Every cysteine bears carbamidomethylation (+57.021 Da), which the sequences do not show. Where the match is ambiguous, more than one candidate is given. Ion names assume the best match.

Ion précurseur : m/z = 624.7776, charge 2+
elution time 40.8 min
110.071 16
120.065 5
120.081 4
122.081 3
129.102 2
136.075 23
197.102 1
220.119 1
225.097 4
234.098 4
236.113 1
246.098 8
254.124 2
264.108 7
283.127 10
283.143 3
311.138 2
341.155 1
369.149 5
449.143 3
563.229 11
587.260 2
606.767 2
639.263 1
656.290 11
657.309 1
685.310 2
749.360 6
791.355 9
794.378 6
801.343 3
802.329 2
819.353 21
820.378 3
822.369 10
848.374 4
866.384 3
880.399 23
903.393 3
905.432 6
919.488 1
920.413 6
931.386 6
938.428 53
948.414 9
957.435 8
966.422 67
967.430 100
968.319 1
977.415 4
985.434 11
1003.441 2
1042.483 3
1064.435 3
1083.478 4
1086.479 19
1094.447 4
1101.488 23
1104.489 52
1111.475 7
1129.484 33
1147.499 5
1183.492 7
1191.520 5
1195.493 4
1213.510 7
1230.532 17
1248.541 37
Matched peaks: 120.065 -> y1+, 283.127 -> y2+, 749.360 -> y5+, 880.399 -> y6+, 967.430 -> y7+, 1104.489 -> y8+, 1191.520 -> y9+, 369.149 -> b4+, 656.290 -> b6+, 819.353 -> b7+, 966.422 -> b8+, 1129.484 -> b9+, 1086.479 -> y8-H2O+, 587.260 -> y9-H2O++, 264.108 -> b3-H2O+, 639.263 -> b6-NH3+, 801.343 -> b7-H2O+, 802.329 -> b7-NH3+, 948.414 -> b8-H2O+, 1111.475 -> b9-H2O+, 254.124 -> a3+, 341.155 -> a4+, 791.355 -> a7+, 938.428 -> a8+, 1101.488 -> a9+, 1248.541 -> parent+, 197.102 -> int SH-CO, 225.097 -> int SH, 283.143 -> int YF-CO, 311.138 -> int YF, 110.071 -> immonium H, 120.081 -> immonium F, 136.075 -> immonium Y
Likeliest peptide: GSHSMRYFYT [0.99]
PTMs: none
Formula: C56H77N15O16S
Monoisotopic mass: 1247.5393 Da
Precursor error: +1.0 ppm
Bonds covered: 9 of 9
Protein match: HLA class I histocompatibility antigen, B alpha chain (HLA-B, P01889)
Order taken from the database: none

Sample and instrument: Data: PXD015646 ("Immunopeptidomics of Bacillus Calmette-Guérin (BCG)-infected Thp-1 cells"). The sample: organism: Homo sapiens infected with Mycobacterium bovis BCG; strain: THP-1; material: macrophage-like cells (PMA-differentiated); treatment: infection with BCG-GFP; extract: HLA class I-bound peptides (W6/32 immunoprecipitation); fraction: pooled odd HPLC fractions. Peptides analyzed as is, no protease digest. Measured on Orbitrap Fusion Lumos.